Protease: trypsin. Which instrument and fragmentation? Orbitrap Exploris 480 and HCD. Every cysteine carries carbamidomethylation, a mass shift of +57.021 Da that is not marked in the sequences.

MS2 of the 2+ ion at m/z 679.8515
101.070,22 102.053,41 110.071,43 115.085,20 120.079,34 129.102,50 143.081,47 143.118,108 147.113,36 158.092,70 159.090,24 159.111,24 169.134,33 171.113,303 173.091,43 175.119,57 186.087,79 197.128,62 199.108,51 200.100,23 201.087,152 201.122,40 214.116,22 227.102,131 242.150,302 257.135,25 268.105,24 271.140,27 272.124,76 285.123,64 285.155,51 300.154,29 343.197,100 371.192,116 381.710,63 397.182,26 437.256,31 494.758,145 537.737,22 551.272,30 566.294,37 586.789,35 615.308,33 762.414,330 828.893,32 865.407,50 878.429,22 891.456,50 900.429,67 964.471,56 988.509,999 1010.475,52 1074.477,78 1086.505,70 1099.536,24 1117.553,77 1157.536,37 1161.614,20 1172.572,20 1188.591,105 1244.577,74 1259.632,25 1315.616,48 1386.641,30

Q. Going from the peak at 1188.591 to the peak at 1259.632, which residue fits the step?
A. Gap of 71.041 observed, consistent with residue mass 71.037 for alanine (A).

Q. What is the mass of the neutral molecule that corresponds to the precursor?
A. M = (m/z − 1.00728) × 2 = 1357.688 Da.

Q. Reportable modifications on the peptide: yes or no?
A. Nope.

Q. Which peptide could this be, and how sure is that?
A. VAAEPEPVEYVR
Chance of being right: 0.99
Other contenders: nothing close

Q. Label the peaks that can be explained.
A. y8 at 988.509 | y6 at 762.414 | b2 at 171.113 | b3 at 242.150 | AE internal at 201.087 | y8++ at 494.758 | EP internal at 227.102 | b4 at 371.192 | a2 at 143.118 | y10 at 1188.591 | a4 at 343.197 | y9 at 1117.553 | AAE internal at 272.124 | y1-NH3 at 158.092 | y6++ at 381.710 | PV internal at 197.128 | y1 at 175.119 | EP-CO internal at 199.108 | y7 at 891.456 | AA internal at 143.081 | AE-CO internal at 173.091 | Imm-E at 102.053 | y4 at 566.294 | PV-CO internal at 169.134 | y11 at 1259.632 | y9-H2O at 1099.536 | AA-CO internal at 115.085

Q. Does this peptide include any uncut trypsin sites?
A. There are none.

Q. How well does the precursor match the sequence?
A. Error +0.5 ppm vs. calculated m/z 679.8512.

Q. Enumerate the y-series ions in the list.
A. y1, y4, y6, y7, y8, y9, y10 and y11.

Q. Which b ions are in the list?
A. b2, b3 and b4.